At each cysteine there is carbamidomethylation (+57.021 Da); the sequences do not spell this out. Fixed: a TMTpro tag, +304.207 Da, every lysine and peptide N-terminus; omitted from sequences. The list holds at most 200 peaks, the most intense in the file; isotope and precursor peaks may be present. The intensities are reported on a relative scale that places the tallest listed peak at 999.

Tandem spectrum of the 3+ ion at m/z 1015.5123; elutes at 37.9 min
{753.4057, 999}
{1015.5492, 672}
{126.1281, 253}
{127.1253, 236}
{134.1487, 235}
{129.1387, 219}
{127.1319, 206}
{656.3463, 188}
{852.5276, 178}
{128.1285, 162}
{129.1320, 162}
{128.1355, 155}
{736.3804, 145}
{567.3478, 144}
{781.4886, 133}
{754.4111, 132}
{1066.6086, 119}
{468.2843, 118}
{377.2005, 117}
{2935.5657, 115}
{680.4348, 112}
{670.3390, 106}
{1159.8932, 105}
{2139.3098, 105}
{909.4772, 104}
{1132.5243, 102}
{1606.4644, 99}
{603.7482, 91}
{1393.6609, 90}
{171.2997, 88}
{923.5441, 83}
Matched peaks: 656.3463 [y5], 753.4057 [y6], 377.2005 [y6 2+], 1132.5243 [y28 2+], 468.2843 [b1], 567.3478 [b2], 680.4348 [b3], 781.4886 [b4], 852.5276 [b5], 1066.6086 [b7], 736.3804 [y6-NH3], 126.1281 [tag reporter], 127.1253 [tag reporter], 127.1319 [tag reporter], 128.1285 [tag reporter], 128.1355 [tag reporter], 129.1320 [tag reporter], 129.1387 [tag reporter], 134.1487 [tag reporter], 754.4111 [y6 13C]
Top hit: YVLTAVDGGGGGGGGEGGGGGGGAGLPPQQQR
Match confidence: probable, 90%
Next best: none
Modifications: only the fixed ones; Elemental formula: C121[13C]7H203N39[15N]2O45; Calculated mass: 3043.5032 Da; Share of listed intensity explained: 71%; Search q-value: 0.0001; Taxon: Mus musculus; Measured neutral mass: 3043.515 Da

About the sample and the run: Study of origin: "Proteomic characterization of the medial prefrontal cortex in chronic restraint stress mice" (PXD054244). The sample originates from Mus musculus. Experimental condition: material: medial prefrontal cortex. Digestion of the proteins employed trypsin. The instrument was Orbitrap Fusion Lumos.